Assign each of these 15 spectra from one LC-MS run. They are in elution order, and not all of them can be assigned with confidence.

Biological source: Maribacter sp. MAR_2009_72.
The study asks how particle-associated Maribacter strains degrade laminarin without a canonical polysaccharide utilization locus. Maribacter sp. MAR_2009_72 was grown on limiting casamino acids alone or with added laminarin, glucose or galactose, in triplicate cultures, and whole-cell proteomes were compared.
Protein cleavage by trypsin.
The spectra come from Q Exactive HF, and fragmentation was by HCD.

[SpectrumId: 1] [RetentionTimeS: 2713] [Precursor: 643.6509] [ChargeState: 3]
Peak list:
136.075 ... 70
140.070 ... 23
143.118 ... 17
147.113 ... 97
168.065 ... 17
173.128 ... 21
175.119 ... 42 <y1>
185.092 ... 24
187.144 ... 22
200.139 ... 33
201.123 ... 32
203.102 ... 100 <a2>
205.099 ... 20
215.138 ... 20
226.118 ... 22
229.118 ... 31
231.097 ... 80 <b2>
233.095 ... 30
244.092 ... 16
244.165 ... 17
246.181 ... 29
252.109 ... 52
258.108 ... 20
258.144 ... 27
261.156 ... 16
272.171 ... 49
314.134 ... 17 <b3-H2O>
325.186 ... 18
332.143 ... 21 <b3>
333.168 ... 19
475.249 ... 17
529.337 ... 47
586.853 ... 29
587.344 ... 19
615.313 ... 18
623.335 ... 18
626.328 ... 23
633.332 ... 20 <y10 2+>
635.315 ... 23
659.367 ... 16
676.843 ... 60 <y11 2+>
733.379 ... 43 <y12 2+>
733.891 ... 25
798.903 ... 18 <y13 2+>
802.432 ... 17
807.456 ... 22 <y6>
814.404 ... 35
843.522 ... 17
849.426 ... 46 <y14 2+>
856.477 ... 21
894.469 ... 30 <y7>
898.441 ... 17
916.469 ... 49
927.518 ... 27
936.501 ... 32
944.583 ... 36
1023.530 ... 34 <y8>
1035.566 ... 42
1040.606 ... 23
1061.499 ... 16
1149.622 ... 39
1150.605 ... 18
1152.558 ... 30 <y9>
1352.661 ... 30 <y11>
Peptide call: TETMISLEESFNDKKR at M+1 (prob. 99%)
Formula: C81H134N22O30S; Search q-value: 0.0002

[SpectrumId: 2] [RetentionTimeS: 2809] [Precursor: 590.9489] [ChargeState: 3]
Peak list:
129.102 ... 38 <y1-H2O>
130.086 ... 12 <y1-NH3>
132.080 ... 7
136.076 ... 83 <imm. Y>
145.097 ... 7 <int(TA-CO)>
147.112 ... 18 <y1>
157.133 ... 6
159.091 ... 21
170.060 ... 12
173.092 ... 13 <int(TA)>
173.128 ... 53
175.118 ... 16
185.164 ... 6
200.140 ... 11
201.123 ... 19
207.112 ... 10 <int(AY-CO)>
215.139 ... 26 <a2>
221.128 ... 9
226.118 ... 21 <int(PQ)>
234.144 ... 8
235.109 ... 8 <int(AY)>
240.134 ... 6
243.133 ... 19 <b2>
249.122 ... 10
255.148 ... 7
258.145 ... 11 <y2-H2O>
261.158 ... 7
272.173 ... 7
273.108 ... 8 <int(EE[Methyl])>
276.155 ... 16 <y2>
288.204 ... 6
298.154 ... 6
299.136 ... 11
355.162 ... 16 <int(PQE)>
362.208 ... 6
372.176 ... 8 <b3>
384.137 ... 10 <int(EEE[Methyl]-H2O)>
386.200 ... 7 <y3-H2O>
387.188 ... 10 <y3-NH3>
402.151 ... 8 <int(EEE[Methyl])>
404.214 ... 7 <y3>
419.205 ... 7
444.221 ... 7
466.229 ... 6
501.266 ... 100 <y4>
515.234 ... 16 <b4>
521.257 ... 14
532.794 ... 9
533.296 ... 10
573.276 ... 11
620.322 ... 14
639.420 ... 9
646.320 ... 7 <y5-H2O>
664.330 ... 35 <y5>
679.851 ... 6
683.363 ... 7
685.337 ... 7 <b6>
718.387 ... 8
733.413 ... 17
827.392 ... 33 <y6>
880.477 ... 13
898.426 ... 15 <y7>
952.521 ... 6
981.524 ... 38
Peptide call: IEEE[Methyl]LGSTAYYPQEK (prob. 80%); IEE[Methyl]ELGSTAYYPQEK (prob. 5%)

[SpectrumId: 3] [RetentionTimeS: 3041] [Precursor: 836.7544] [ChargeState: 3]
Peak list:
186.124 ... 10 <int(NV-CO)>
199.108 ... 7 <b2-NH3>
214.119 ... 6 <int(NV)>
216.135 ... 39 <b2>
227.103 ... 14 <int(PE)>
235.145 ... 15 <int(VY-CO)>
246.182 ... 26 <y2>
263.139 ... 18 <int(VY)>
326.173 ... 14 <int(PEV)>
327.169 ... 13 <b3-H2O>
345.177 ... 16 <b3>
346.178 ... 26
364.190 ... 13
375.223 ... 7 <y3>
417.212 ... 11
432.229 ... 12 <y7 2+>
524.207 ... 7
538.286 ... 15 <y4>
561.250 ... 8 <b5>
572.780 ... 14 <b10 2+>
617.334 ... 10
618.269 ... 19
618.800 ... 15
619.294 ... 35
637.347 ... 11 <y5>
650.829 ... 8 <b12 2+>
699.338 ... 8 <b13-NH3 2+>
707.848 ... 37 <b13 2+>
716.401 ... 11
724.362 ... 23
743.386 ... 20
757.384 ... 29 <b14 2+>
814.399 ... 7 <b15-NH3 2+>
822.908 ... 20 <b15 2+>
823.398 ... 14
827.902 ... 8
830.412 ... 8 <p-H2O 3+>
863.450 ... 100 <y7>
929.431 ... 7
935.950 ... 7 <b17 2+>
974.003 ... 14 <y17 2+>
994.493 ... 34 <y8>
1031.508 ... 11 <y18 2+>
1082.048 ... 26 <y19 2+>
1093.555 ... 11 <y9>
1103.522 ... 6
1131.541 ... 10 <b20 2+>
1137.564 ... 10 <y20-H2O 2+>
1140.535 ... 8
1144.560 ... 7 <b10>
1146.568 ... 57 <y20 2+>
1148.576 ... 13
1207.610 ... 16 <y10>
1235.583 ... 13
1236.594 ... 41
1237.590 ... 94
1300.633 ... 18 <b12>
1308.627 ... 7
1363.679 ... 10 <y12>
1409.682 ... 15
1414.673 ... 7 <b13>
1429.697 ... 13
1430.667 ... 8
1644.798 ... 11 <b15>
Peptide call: SKETDNVRVN[Deamidated]GVNVMPEVYEVK at M+1 (prob. 85%); SKETDN[Deamidated]VRVNGVNVMPEVYEVK at M+1 (prob. 5%)
Formula: C107H175N29O38S

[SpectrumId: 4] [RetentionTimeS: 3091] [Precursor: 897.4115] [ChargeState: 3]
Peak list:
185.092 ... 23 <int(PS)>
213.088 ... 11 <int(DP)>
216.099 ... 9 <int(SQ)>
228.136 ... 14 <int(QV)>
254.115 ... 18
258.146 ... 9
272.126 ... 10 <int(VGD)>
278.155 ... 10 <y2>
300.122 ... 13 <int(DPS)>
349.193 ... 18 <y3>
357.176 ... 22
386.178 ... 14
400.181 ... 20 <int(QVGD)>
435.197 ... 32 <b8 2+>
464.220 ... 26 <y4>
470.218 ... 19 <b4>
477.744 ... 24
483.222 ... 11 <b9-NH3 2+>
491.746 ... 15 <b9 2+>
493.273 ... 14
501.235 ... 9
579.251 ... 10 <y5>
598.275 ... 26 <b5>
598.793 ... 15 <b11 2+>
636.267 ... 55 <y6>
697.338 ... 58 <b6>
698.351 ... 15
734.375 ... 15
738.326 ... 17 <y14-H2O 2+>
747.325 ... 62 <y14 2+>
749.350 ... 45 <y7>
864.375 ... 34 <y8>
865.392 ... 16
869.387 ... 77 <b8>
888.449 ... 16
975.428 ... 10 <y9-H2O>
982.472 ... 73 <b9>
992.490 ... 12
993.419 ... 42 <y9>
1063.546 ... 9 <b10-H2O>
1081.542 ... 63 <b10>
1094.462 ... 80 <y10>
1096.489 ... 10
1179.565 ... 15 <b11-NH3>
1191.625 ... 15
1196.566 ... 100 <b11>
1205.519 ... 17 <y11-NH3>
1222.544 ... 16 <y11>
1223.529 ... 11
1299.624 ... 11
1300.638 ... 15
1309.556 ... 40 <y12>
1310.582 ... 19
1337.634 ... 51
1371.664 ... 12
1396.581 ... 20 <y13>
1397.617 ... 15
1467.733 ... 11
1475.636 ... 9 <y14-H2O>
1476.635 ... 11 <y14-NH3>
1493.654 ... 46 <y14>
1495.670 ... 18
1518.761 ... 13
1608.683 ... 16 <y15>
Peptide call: FGHQQVGDIVDPSSQTEDLGDDAMK at M+1 (prob. 99%)
Formula: C112H173N31O44S; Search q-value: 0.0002

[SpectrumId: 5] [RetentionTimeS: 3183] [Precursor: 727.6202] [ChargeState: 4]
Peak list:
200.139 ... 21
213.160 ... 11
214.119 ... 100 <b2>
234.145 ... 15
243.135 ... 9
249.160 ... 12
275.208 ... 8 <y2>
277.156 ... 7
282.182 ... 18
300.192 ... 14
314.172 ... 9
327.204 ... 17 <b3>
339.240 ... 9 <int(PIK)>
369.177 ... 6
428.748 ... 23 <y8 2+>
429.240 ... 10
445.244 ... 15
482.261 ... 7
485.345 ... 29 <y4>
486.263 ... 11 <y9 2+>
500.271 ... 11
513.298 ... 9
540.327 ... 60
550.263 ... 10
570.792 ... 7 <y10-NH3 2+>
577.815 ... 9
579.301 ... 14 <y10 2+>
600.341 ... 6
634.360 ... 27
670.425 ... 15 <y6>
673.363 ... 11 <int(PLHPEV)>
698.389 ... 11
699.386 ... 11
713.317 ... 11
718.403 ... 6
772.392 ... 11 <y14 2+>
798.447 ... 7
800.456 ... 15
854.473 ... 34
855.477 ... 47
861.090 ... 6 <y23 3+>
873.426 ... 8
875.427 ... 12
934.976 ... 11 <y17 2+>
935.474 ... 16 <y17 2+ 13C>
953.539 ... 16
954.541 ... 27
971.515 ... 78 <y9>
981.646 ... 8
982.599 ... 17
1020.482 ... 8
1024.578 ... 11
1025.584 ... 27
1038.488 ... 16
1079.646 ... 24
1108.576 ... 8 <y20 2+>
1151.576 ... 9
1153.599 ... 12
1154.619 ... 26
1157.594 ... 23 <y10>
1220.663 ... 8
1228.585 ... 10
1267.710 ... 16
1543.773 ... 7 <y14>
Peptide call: VNIYSDPLHPEVPTSTWN[Deamidated]GEGQPIKK (prob. 80%); something else (prob. 20%)

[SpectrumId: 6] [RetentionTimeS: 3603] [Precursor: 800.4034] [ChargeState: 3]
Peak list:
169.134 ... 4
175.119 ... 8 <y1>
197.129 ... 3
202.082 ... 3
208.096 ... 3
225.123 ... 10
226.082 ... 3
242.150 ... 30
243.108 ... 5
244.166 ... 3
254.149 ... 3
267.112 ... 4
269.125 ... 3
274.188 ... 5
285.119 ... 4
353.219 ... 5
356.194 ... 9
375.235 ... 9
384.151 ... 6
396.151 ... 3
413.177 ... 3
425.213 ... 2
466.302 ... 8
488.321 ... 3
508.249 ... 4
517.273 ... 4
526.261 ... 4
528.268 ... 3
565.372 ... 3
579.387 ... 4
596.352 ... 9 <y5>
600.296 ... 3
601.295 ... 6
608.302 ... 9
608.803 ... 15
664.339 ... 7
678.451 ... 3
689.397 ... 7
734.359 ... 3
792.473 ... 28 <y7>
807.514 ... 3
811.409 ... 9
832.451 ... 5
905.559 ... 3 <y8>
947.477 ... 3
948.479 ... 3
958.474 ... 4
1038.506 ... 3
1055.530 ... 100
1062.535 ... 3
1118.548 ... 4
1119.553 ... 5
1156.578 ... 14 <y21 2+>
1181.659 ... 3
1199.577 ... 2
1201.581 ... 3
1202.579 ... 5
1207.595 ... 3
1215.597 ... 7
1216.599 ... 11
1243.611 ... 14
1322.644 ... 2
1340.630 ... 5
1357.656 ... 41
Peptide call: SASAWDN[Deamidated]GKFSNEVIPVPVPQR (prob. 30%); SASAWDNGKFSN[Deamidated]EVIPVPVPQR (prob. 5%); something else (prob. 65%)

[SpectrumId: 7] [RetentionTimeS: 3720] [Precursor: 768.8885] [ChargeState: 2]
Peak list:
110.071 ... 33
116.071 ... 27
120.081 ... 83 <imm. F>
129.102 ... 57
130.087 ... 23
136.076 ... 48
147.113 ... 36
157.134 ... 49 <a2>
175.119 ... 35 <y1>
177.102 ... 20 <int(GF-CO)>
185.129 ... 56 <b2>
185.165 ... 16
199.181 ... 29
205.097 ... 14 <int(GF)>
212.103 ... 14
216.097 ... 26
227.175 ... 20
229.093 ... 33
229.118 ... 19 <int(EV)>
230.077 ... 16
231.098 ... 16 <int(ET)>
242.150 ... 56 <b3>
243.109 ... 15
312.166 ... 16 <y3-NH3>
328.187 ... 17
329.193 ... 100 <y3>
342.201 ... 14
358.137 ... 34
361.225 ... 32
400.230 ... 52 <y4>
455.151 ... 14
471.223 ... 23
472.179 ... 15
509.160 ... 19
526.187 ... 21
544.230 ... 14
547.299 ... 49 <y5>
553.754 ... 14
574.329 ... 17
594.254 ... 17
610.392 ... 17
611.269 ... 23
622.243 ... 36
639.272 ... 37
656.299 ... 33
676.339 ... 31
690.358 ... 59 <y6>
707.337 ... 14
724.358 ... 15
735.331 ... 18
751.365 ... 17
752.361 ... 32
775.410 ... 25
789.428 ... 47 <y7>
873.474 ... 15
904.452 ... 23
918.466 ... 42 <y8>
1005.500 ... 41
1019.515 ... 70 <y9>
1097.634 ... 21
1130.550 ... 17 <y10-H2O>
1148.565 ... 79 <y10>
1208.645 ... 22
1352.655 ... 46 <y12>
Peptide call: LAGFETEVE[Methyl]FAPGR (prob. 75%); LAGFETE[Methyl]VEFAPGR (prob. 5%); LAGFE[Methyl]TEVEFAPGR (prob. 5%)

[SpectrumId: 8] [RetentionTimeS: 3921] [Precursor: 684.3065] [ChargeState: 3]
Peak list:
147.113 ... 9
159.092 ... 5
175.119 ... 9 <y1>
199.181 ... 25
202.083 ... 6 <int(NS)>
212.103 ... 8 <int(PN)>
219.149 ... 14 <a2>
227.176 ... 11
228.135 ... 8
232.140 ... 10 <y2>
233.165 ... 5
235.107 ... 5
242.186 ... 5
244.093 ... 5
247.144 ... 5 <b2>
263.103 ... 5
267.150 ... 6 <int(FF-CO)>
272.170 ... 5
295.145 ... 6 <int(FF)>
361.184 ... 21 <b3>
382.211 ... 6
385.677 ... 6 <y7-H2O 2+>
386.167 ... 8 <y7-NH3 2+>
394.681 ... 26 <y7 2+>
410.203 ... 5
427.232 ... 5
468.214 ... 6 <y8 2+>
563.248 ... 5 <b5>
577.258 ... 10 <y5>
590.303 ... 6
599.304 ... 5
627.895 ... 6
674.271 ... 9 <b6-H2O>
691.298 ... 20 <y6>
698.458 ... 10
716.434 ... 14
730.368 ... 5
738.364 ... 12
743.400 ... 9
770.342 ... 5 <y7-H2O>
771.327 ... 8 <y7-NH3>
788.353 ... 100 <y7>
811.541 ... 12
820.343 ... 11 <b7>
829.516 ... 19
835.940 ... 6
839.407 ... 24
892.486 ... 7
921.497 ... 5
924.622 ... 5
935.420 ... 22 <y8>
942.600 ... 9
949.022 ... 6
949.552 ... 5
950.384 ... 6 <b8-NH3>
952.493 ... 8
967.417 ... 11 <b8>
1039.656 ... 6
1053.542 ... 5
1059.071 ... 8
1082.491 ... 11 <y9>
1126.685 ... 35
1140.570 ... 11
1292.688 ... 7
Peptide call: FVNSDEQFFFPNTDEGR at M+2 (prob. 99%)
Formula: C92H125N23O31; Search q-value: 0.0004

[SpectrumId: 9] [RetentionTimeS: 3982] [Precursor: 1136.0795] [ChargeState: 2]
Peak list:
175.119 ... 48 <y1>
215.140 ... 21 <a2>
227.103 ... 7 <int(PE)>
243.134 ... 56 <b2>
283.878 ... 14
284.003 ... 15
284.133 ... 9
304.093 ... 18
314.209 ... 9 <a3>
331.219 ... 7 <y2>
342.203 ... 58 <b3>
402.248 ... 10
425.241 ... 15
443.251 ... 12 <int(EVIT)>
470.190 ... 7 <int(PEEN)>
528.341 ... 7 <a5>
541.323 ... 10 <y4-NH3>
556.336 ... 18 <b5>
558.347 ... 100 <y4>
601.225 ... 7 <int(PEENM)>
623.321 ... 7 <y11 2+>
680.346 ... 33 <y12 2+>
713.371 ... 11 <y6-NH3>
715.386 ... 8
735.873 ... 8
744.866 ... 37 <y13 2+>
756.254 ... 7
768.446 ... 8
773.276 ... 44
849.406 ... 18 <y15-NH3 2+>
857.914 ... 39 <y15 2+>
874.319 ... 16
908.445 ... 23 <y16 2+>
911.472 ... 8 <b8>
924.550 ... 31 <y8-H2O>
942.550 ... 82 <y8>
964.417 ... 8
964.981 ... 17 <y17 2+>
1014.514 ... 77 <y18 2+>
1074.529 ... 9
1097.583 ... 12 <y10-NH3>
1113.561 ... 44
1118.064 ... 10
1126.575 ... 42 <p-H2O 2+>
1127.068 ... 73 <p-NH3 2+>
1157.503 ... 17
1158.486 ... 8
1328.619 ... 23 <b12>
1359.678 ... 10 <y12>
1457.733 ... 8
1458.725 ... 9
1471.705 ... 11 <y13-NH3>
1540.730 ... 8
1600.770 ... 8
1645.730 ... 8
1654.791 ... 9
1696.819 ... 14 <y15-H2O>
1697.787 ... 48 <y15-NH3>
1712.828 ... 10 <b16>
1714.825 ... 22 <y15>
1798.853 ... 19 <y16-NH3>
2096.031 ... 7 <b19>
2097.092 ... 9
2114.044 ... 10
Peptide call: LEVITPEENMGDIVGDLNRR at M+1 (prob. 50%); IEVITPEENMGDIVGDLNRR at M+1 (prob. 50%)

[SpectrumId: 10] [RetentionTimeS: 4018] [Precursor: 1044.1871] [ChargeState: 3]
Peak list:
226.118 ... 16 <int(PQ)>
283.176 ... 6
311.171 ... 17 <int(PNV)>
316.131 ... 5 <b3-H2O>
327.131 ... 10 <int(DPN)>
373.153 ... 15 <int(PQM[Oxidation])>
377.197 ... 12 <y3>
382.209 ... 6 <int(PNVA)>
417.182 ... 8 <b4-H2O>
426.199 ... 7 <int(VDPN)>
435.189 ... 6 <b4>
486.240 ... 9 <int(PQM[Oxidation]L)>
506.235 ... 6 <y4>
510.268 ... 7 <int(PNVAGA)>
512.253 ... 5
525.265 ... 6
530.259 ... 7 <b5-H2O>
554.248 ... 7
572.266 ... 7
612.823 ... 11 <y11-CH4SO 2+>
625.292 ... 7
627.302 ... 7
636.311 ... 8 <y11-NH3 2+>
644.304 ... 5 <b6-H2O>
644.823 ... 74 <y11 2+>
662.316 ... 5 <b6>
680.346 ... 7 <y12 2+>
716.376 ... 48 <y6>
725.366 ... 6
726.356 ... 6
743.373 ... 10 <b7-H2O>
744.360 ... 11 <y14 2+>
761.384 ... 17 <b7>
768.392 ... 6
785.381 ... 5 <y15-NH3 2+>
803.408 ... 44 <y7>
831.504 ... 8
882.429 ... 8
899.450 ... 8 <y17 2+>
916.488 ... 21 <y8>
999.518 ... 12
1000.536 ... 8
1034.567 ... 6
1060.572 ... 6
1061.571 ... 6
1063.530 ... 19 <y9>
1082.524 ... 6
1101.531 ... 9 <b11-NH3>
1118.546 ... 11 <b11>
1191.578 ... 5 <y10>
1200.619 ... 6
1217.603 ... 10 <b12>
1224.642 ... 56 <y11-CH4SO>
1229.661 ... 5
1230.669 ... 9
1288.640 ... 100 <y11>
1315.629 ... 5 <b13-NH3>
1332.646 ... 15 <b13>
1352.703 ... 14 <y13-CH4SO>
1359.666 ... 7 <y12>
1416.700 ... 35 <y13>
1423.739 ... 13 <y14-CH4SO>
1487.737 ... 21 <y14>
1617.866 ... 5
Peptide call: TTMTLNVNSGVVDPNVAGAPQM[Oxidation]LSPLEMAR at M+1 (prob. 99%)
Formula: C131H221N37O45S3; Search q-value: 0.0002

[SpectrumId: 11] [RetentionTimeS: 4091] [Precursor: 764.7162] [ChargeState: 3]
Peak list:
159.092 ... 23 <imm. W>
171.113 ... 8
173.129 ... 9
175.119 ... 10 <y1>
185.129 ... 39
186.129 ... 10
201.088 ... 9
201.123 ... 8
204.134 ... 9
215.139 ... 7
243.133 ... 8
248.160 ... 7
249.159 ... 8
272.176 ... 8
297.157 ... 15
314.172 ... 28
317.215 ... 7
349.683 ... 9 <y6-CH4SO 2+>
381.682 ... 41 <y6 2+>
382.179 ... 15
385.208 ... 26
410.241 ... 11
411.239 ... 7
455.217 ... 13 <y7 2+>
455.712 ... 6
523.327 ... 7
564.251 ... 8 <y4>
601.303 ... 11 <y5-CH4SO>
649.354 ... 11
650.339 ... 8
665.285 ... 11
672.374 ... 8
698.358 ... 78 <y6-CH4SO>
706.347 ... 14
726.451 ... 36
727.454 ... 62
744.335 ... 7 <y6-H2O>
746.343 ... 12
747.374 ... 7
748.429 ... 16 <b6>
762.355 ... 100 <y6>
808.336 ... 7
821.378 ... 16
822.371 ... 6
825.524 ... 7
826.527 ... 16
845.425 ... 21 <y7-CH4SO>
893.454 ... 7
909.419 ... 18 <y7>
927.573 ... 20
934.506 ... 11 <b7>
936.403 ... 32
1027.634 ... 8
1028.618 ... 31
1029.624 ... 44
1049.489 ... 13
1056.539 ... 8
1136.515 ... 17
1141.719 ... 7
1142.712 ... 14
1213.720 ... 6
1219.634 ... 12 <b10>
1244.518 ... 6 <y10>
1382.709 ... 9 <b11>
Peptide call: TKLEYIWLDGYFPTQNM[Oxidation]R at M+1 (prob. 85%); something else (prob. 15%)
Formula: C106H155N25O30S; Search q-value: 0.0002

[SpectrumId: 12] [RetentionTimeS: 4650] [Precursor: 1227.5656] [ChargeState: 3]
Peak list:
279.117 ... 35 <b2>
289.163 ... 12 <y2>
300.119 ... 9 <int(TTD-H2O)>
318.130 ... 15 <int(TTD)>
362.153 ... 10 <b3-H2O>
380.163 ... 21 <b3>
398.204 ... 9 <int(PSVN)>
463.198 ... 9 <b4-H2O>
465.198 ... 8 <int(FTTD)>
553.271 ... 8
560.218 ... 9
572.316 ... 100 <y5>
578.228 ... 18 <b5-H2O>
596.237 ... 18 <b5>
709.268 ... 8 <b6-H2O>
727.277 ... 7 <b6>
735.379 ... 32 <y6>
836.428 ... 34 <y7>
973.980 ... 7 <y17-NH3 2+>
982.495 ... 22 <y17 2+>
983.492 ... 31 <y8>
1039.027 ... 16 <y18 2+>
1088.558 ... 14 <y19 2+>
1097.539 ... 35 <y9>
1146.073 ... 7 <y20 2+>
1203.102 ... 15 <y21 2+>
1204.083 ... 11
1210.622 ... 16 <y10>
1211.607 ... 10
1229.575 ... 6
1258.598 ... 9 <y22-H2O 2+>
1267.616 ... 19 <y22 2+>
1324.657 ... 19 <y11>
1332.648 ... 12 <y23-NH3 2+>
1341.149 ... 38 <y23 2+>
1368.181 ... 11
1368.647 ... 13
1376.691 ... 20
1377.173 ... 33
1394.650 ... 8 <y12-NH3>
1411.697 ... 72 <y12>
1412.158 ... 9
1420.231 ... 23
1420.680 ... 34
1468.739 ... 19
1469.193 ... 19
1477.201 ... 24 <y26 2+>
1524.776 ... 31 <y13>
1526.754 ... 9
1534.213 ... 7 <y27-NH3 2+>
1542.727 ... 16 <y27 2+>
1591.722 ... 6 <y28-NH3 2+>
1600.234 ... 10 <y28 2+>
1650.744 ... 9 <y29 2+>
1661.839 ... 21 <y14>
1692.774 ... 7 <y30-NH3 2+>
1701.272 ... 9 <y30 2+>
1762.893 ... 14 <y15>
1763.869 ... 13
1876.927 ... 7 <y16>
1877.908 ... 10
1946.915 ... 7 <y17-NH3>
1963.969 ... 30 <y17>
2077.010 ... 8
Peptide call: MFTTDMNSAFENDVISNTHLSNLNFTYPSVNR at M+1 (prob. 99%)
Formula: C159H239N43O54S2; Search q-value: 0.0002

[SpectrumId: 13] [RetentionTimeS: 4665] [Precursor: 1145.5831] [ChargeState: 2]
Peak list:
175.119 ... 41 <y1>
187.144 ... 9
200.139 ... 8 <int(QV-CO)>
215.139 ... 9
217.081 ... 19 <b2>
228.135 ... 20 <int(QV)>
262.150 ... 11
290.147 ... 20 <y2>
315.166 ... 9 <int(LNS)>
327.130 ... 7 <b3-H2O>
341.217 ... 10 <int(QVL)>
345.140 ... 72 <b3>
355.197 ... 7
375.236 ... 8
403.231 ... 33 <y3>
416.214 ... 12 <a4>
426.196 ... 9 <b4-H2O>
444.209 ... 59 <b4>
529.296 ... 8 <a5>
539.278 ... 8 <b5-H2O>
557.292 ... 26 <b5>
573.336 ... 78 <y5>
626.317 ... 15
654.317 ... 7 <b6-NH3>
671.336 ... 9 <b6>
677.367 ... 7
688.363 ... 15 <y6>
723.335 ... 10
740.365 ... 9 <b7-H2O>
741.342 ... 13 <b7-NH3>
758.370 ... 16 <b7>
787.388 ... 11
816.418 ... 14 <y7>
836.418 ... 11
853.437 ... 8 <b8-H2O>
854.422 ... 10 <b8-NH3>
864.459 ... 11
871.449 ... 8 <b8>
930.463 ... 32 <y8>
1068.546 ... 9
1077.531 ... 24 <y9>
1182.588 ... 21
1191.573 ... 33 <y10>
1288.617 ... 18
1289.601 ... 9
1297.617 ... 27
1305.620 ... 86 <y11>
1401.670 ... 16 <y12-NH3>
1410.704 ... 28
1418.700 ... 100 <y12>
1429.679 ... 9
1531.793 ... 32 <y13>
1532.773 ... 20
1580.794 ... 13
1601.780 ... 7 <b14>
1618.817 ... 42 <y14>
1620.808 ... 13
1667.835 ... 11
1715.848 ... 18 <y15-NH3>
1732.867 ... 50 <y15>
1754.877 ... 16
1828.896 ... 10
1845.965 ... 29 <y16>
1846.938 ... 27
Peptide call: SEQVLNSIINNFNQDGILDR at M+1 (prob. 99%)
Formula: C97H157N29O35; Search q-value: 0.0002

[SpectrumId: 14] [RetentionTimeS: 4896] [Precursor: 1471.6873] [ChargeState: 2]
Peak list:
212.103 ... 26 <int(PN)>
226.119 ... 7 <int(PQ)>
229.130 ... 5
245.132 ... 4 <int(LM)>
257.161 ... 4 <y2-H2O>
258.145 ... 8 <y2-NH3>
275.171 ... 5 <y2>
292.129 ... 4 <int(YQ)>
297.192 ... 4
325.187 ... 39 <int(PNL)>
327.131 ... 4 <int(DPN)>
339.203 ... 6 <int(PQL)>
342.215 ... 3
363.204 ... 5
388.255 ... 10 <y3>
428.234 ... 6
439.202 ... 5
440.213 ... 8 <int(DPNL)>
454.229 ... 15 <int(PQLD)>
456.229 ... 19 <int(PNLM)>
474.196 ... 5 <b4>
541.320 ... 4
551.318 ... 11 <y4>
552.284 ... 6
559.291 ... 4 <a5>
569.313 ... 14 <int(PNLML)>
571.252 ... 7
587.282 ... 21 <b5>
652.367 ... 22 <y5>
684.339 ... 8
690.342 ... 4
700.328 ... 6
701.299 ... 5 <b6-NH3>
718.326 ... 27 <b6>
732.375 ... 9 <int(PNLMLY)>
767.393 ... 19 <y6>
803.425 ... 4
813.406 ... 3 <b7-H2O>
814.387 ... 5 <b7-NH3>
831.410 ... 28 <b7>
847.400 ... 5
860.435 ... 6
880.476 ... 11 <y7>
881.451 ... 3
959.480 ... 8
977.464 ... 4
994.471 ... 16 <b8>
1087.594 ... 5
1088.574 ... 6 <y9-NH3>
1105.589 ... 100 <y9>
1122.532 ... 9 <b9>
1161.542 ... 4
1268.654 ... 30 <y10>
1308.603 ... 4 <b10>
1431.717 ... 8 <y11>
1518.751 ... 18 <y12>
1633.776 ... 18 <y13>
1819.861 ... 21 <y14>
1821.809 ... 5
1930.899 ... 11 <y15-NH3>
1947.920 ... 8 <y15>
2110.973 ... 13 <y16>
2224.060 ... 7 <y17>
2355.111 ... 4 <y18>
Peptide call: FDPNLMLYQWDSYYPQLDTYLQK at M+1 (prob. 99%)
Formula: C139H193N29O40S; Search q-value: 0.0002

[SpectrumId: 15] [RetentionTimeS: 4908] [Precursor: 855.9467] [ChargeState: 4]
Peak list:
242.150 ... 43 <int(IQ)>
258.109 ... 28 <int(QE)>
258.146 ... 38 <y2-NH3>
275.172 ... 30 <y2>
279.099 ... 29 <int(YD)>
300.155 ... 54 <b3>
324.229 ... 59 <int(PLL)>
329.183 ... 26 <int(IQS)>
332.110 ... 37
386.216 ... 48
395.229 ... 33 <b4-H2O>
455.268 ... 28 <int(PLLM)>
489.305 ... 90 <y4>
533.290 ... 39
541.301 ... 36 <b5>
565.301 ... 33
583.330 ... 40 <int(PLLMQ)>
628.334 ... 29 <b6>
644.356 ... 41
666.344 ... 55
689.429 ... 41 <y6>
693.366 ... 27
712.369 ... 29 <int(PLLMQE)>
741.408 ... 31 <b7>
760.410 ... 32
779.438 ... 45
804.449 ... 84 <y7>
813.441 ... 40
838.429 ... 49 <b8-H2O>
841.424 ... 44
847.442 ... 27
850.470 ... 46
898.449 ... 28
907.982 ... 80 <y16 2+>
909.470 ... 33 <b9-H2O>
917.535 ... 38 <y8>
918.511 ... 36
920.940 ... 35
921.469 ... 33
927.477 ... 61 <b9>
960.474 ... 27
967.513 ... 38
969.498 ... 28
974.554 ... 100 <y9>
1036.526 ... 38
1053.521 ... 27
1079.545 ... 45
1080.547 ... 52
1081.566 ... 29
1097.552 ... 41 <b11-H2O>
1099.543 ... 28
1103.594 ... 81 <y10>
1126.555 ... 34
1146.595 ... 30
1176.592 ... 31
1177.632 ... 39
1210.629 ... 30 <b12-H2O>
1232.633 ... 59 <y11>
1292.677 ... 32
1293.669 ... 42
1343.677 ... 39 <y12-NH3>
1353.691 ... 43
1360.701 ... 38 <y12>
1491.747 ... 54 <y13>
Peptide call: EAVIQSIDASTIYDVPLLMQEEGLDTVTLQK at M+1 (prob. 70%); EAVIQSIDASTIYDVPILMQEEGLDTVTLQK at M+1 (prob. 30%)